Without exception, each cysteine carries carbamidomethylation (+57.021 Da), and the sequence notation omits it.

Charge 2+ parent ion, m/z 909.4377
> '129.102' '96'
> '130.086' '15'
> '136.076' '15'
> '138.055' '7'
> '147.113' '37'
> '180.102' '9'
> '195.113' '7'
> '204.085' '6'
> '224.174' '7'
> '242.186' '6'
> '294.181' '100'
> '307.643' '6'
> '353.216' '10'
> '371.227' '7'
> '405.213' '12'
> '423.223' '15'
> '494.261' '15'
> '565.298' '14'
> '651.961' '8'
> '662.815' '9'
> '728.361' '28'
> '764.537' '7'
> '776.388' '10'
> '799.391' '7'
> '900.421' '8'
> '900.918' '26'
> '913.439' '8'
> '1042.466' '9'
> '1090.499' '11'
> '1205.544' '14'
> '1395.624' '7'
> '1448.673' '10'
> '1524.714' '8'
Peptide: KLENQYENAYAAEFK (confident, 99%)
Mods: none | Formula: C82H120N20O27 | Intensity explained: 86% | Bonds covered: 12 of 14 | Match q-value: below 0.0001 | From protein: Importin subunit alpha (TRIADDRAFT_56212, B3RXH6) | Precursor neutral mass: 1816.861 Da | Order not fixed by the main ion series: K1-L2, N4-Q5
What each peak is: y1-H2O = 129.102, y1-NH3 = 130.086, imm(Y) = 136.076, y1 = 147.113, b2-H2O = 224.174, b2 = 242.186, y2 = 294.181, b3-H2O = 353.216, b3 = 371.227, y3-H2O = 405.213, y3 = 423.223, y4 = 494.261, y5 = 565.298, b11++ = 662.815, y6 = 728.361, b6 = 776.388, y7 = 799.391, prec-H2O++ = 900.421, prec-NH3++ = 900.918, y8 = 913.439, b9 = 1090.499, y10 = 1205.544, b13 = 1524.714

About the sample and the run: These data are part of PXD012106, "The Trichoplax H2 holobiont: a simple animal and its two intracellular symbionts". The origin of the sample is Trichoplax sp. H2. Conditions of this sample: material: whole animals. Protease: trypsin. MS/MS on Q Exactive, fragmentation by HCD.